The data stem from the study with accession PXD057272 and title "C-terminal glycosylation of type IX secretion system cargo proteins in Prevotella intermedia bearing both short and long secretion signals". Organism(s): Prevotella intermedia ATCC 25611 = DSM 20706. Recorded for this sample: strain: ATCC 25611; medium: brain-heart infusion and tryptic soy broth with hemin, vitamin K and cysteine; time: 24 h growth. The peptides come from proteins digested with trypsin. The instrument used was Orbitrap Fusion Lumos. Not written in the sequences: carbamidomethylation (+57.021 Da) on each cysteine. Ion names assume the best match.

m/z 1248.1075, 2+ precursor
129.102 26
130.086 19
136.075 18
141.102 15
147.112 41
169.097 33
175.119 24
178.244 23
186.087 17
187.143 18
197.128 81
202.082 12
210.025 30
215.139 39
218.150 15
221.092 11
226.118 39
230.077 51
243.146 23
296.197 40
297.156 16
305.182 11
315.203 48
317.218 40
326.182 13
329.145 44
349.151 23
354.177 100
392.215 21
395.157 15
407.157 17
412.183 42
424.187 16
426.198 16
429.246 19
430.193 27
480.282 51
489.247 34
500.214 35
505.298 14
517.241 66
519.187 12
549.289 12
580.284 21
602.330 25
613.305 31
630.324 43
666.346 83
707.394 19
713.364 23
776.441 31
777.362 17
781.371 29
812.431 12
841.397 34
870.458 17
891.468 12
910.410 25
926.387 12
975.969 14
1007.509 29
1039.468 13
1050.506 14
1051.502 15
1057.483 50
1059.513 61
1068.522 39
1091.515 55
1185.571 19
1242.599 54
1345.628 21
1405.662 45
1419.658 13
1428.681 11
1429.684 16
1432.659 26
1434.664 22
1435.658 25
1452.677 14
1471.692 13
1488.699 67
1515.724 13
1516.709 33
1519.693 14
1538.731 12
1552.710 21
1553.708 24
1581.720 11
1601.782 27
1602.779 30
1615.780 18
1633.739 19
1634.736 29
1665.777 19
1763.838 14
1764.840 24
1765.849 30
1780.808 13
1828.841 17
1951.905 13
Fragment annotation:
m/z 129.102: y1-18
m/z 130.086: y1-17
m/z 136.075: immonium Y
m/z 147.112: y1
m/z 187.143: a2
m/z 197.128: b2-18
m/z 215.139: b2
m/z 226.118: int PAG
m/z 296.197: b3-18
m/z 317.218: y3
m/z 349.151: int GQY
m/z 354.177: int PAGQ
m/z 407.157: int GEYG
m/z 424.187: int YIM[+15.9949]
m/z 480.282: y4
m/z 517.241: int PAGQY
m/z 630.324: int PAGQYI
m/z 666.346: y6
m/z 781.371: y7
m/z 812.431: b8-18
m/z 910.410: y8
m/z 1039.468: y9-18
m/z 1057.483: y9
m/z 1059.513: y19-64^2
m/z 1091.515: y19^2
m/z 1185.571: y10
m/z 1242.599: y11
m/z 1405.662: y12
m/z 1488.699: y13-64
m/z 1552.710: y13
m/z 1553.708: y13 M+1
m/z 1601.782: y14-64
m/z 1602.779: y14-64 M+1
m/z 1665.777: y14
m/z 1764.840: y15-64
m/z 1765.849: y15-64 M+1
m/z 1828.841: y15
Proposed peptide: ITVPAGQYIM[+15.9949]YGKFEDGEYGIK
Confidence in the match: secure
PTMs: oxidation on M10
Formula: C115H171N25O35S
Error: -3.4 ppm
Intensity explained: 51%
Bond coverage: 15 of 21
Precursor neutral mass: 2494.200 Da
Residues whose order the peaks leave open: I1-T2, P4-Q7, G17-E18, G20-I21
Another precursor seems to contribute: NDVTLGDEIECQIHYTTISSAK, charge 2, m/z 1247.58; its peaks: y2 218.150, b2 230.077, y3 305.182, b3 329.145, y4 392.215, b4 430.193, y5 505.298, y7 707.394, y8 870.458, y9 1007.509, y17 1951.905